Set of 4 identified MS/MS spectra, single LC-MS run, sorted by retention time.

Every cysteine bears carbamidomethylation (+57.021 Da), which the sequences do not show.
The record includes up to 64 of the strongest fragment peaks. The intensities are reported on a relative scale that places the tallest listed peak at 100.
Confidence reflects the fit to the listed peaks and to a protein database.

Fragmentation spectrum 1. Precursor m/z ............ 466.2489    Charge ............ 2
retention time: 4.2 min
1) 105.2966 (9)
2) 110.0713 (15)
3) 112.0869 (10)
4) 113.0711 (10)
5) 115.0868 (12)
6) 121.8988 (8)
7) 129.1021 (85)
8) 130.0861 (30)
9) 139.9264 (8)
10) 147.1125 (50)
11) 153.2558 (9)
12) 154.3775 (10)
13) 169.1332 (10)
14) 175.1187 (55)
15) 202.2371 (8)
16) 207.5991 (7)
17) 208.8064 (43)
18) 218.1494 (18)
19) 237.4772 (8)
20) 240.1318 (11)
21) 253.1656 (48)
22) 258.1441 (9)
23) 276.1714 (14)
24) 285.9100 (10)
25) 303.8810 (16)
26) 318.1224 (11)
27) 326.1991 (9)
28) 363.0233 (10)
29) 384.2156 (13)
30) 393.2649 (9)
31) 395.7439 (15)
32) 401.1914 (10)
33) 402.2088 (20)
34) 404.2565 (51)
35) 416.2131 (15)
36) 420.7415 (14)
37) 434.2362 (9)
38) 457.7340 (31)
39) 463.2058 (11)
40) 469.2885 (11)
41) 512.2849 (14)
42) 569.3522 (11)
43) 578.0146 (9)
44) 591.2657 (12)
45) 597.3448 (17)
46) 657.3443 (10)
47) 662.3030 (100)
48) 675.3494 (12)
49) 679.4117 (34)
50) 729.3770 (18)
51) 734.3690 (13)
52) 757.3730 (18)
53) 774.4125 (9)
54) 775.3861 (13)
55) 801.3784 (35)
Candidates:
  LRAQQCR (98%)
What each peak is:
1) 105.2966 (9) "?"
2) 110.0713 (15) "?"
3) 112.0869 (10) "R-NH3 immonium"
4) 113.0711 (10) "?"
5) 115.0868 (12) "?"
6) 121.8988 (8) "?"
7) 129.1021 (85) "?"
8) 130.0861 (30) "?"
9) 139.9264 (8) "?"
10) 147.1125 (50) "?"
11) 153.2558 (9) "?"
12) 154.3775 (10) "?"
13) 169.1332 (10) "?"
14) 175.1187 (55) "y1"
15) 202.2371 (8) "?"
16) 207.5991 (7) "?"
17) 208.8064 (43) "?"
18) 218.1494 (18) "?"
19) 237.4772 (8) "?"
20) 240.1318 (11) "?"
21) 253.1656 (48) "b2-NH3"
22) 258.1441 (9) "?"
23) 276.1714 (14) "?"
24) 285.9100 (10) "?"
25) 303.8810 (16) "?"
26) 318.1224 (11) "y2-NH3"
27) 326.1991 (9) "?"
28) 363.0233 (10) "?"
29) 384.2156 (13) "?"
30) 393.2649 (9) "?"
31) 395.7439 (15) "?"
32) 401.1914 (10) "y6-NH3^2+"
33) 402.2088 (20) "?"
34) 404.2565 (51) "?"
35) 416.2131 (15) "?"
36) 420.7415 (14) "?"
37) 434.2362 (9) "?"
38) 457.7340 (31) "prec-NH3^2+"
39) 463.2058 (11) "y3"
40) 469.2885 (11) "b4"
41) 512.2849 (14) "?"
42) 569.3522 (11) "a5"
43) 578.0146 (9) "?"
44) 591.2657 (12) "y4"
45) 597.3448 (17) "b5"
46) 657.3443 (10) "?"
47) 662.3030 (100) "y5"
48) 675.3494 (12) "?"
49) 679.4117 (34) "?"
50) 729.3770 (18) "a6"
51) 734.3690 (13) "?"
52) 757.3730 (18) "b6"
53) 774.4125 (9) "?"
54) 775.3861 (13) "?"
55) 801.3784 (35) "y6-NH3"

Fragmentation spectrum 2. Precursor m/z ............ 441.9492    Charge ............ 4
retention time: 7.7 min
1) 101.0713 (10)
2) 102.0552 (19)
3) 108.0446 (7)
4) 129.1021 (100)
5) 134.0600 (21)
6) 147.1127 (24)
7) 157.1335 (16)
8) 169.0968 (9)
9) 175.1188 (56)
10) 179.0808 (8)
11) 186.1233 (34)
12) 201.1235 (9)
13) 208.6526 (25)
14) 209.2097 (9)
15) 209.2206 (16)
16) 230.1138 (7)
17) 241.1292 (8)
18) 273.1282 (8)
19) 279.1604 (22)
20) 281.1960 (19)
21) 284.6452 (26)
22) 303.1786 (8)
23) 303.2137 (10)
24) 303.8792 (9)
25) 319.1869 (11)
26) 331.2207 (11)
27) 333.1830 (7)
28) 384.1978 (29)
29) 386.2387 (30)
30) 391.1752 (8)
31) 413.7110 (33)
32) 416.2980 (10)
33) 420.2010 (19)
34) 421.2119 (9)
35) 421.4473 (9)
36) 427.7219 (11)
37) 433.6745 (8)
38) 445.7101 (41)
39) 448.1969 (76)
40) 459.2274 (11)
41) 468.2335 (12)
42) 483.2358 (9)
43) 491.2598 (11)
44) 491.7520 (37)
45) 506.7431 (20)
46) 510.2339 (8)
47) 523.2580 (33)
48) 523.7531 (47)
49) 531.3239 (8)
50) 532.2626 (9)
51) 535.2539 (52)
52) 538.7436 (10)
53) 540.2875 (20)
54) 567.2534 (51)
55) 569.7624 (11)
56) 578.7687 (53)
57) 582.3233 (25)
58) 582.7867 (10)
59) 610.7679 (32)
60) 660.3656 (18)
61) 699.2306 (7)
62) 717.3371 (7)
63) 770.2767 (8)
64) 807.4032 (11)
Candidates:
  SRM(+15.99)GPSGGEGM(+15.99)EPERR (99%)
What each peak is:
1) 101.0713 (10) "?"
2) 102.0552 (19) "E immonium"
3) 108.0446 (7) "?"
4) 129.1021 (100) "?"
5) 134.0600 (21) "?"
6) 147.1127 (24) "?"
7) 157.1335 (16) "?"
8) 169.0968 (9) "?"
9) 175.1188 (56) "y1"
10) 179.0808 (8) "?"
11) 186.1233 (34) "?"
12) 201.1235 (9) "?"
13) 208.6526 (25) "?"
14) 209.2097 (9) "?"
15) 209.2206 (16) "?"
16) 230.1138 (7) "?"
17) 241.1292 (8) "?"
18) 273.1282 (8) "b5^2+"
19) 279.1604 (22) "y4^2+"
20) 281.1960 (19) "?"
21) 284.6452 (26) "?"
22) 303.1786 (8) "?"
23) 303.2137 (10) "?"
24) 303.8792 (9) "?"
25) 319.1869 (11) "?"
26) 331.2207 (11) "y2"
27) 333.1830 (7) "?"
28) 384.1978 (29) "b4-CH4SO"
29) 386.2387 (30) "?"
30) 391.1752 (8) "b3"
31) 413.7110 (33) "y7-CH4SO^2+"
32) 416.2980 (10) "?"
33) 420.2010 (19) "a4"
34) 421.2119 (9) "?"
35) 421.4473 (9) "?"
36) 427.7219 (11) "?"
37) 433.6745 (8) "?"
38) 445.7101 (41) "y7^2+"
39) 448.1969 (76) "b4"
40) 459.2274 (11) "?"
41) 468.2335 (12) "?"
42) 483.2358 (9) "?"
43) 491.2598 (11) "?"
44) 491.7520 (37) "?"
45) 506.7431 (20) "y9-CH4SO^2+"
46) 510.2339 (8) "y8^2+"
47) 523.2580 (33) "?"
48) 523.7531 (47) "?"
49) 531.3239 (8) "?"
50) 532.2626 (9) "?"
51) 535.2539 (52) "y10-CH4SO^2+"
52) 538.7436 (10) "y9^2+"
53) 540.2875 (20) "y4-NH3"
54) 567.2534 (51) "y10^2+"
55) 569.7624 (11) "?"
56) 578.7687 (53) "y11-CH4SO^2+"
57) 582.3233 (25) "?"
58) 582.7867 (10) "?"
59) 610.7679 (32) "y11^2+"
60) 660.3656 (18) "?"
61) 699.2306 (7) "?"
62) 717.3371 (7) "?"
63) 770.2767 (8) "?"
64) 807.4032 (11) "?"

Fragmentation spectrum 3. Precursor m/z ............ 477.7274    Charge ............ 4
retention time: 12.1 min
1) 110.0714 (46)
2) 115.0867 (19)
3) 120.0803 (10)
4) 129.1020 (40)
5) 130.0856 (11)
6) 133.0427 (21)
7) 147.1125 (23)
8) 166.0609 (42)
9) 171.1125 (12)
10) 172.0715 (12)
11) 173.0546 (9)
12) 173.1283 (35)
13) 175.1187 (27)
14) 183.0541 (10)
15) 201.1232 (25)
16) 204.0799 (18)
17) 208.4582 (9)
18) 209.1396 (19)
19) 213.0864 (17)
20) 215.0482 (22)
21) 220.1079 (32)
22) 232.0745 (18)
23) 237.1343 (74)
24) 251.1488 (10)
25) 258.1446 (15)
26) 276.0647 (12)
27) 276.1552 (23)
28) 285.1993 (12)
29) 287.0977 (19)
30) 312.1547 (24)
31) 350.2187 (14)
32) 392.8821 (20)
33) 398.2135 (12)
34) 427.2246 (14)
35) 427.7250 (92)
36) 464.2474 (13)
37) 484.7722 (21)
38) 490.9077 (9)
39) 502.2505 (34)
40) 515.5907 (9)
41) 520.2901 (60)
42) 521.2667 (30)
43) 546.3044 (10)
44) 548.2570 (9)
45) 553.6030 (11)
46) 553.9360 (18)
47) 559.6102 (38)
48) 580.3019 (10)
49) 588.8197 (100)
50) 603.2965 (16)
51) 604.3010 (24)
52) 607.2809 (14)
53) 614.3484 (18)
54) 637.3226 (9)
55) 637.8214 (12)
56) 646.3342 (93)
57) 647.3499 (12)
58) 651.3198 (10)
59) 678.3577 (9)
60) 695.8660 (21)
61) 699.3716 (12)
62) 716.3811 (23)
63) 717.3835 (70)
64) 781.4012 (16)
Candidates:
  ACDGNVDHAATHITNRR (99%)
What each peak is:
1) 110.0714 (46) "H immonium"
2) 115.0867 (19) "?"
3) 120.0803 (10) "?"
4) 129.1020 (40) "?"
5) 130.0856 (11) "?"
6) 133.0427 (21) "C(cam) immonium"
7) 147.1125 (23) "?"
8) 166.0609 (42) "?"
9) 171.1125 (12) "?"
10) 172.0715 (12) "?"
11) 173.0546 (9) "?"
12) 173.1283 (35) "?"
13) 175.1187 (27) "y1"
14) 183.0541 (10) "?"
15) 201.1232 (25) "?"
16) 204.0799 (18) "a2"
17) 208.4582 (9) "?"
18) 209.1396 (19) "?"
19) 213.0864 (17) "?"
20) 215.0482 (22) "?"
21) 220.1079 (32) "?"
22) 232.0745 (18) "b2"
23) 237.1343 (74) "?"
24) 251.1488 (10) "?"
25) 258.1446 (15) "?"
26) 276.0647 (12) "?"
27) 276.1552 (23) "?"
28) 285.1993 (12) "?"
29) 287.0977 (19) "int(DGN)"
30) 312.1547 (24) "?"
31) 350.2187 (14) "?"
32) 392.8821 (20) "y10^3+"
33) 398.2135 (12) "?"
34) 427.2246 (14) "?"
35) 427.7250 (92) "?"
36) 464.2474 (13) "y12^3+"
37) 484.7722 (21) "y8^2+"
38) 490.9077 (9) "?"
39) 502.2505 (34) "?"
40) 515.5907 (9) "?"
41) 520.2901 (60) "y9^2+"
42) 521.2667 (30) "y14^3+"
43) 546.3044 (10) "y4"
44) 548.2570 (9) "?"
45) 553.6030 (11) "?"
46) 553.9360 (18) "?"
47) 559.6102 (38) "y15^3+"
48) 580.3019 (10) "y10-NH3^2+"
49) 588.8197 (100) "y10^2+"
50) 603.2965 (16) "?"
51) 604.3010 (24) "?"
52) 607.2809 (14) "?"
53) 614.3484 (18) "?"
54) 637.3226 (9) "y11-H2O^2+"
55) 637.8214 (12) "y11-NH3^2+"
56) 646.3342 (93) "y11^2+"
57) 647.3499 (12) "?"
58) 651.3198 (10) "?"
59) 678.3577 (9) "?"
60) 695.8660 (21) "y12^2+"
61) 699.3716 (12) "?"
62) 716.3811 (23) "?"
63) 717.3835 (70) "?"
64) 781.4012 (16) "y14^2+"

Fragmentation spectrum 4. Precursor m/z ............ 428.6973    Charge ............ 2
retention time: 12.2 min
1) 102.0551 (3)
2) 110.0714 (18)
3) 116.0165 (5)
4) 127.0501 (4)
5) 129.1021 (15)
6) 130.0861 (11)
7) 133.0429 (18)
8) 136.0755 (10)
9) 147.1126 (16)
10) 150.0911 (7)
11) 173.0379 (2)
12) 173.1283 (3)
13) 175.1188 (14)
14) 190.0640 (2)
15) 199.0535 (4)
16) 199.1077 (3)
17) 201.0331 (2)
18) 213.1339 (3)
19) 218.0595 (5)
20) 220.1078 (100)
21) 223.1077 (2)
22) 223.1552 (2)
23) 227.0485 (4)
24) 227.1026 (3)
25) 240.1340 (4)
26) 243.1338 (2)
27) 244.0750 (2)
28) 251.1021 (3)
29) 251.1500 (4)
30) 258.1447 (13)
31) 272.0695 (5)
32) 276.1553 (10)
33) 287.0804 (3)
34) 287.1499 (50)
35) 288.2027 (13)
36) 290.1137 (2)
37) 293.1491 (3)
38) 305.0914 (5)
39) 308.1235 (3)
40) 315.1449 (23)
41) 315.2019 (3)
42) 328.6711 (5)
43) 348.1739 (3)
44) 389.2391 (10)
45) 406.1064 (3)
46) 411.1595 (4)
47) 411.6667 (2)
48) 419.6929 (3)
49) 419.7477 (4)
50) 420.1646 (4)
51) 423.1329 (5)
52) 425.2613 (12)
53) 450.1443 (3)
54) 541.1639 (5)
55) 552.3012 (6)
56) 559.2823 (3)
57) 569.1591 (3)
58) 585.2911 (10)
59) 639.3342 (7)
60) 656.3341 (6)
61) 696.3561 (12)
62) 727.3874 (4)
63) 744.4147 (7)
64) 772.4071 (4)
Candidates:
  CGSYLEK (99%)
What each peak is:
1) 102.0551 (3) "E immonium"
2) 110.0714 (18) "?"
3) 116.0165 (5) "?"
4) 127.0501 (4) "?"
5) 129.1021 (15) "y1-H2O"
6) 130.0861 (11) "y1-NH3"
7) 133.0429 (18) "a1"
8) 136.0755 (10) "Y immonium"
9) 147.1126 (16) "y1"
10) 150.0911 (7) "?"
11) 173.0379 (2) "?"
12) 173.1283 (3) "?"
13) 175.1188 (14) "?"
14) 190.0640 (2) "a2"
15) 199.0535 (4) "?"
16) 199.1077 (3) "?"
17) 201.0331 (2) "?"
18) 213.1339 (3) "?"
19) 218.0595 (5) "b2"
20) 220.1078 (100) "?"
21) 223.1077 (2) "?"
22) 223.1552 (2) "?"
23) 227.0485 (4) "?"
24) 227.1026 (3) "?"
25) 240.1340 (4) "?"
26) 243.1338 (2) "?"
27) 244.0750 (2) "?"
28) 251.1021 (3) "?"
29) 251.1500 (4) "?"
30) 258.1447 (13) "y2-H2O"
31) 272.0695 (5) "?"
32) 276.1553 (10) "y2"
33) 287.0804 (3) "b3-H2O"
34) 287.1499 (50) "?"
35) 288.2027 (13) "?"
36) 290.1137 (2) "int(GSY-H2O)"
37) 293.1491 (3) "?"
38) 305.0914 (5) "b3"
39) 308.1235 (3) "int(GSY)"
40) 315.1449 (23) "?"
41) 315.2019 (3) "?"
42) 328.6711 (5) "?"
43) 348.1739 (3) "?"
44) 389.2391 (10) "y3"
45) 406.1064 (3) "?"
46) 411.1595 (4) "?"
47) 411.6667 (2) "?"
48) 419.6929 (3) "prec-H2O^2+"
49) 419.7477 (4) "?"
50) 420.1646 (4) "?"
51) 423.1329 (5) "?"
52) 425.2613 (12) "?"
53) 450.1443 (3) "b4-H2O"
54) 541.1639 (5) "?"
55) 552.3012 (6) "y4"
56) 559.2823 (3) "?"
57) 569.1591 (3) "?"
58) 585.2911 (10) "?"
59) 639.3342 (7) "y5"
60) 656.3341 (6) "?"
61) 696.3561 (12) "y6"
62) 727.3874 (4) "?"
63) 744.4147 (7) "?"
64) 772.4071 (4) "?"

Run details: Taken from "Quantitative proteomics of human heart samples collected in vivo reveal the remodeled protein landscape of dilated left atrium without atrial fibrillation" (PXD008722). Sample species: Homo sapiens. The sample: material: right atrium biopsy; clinical group: mitral valve regurgitation; fraction: 12. Digested with trypsin. Acquired on Q Exactive with HCD.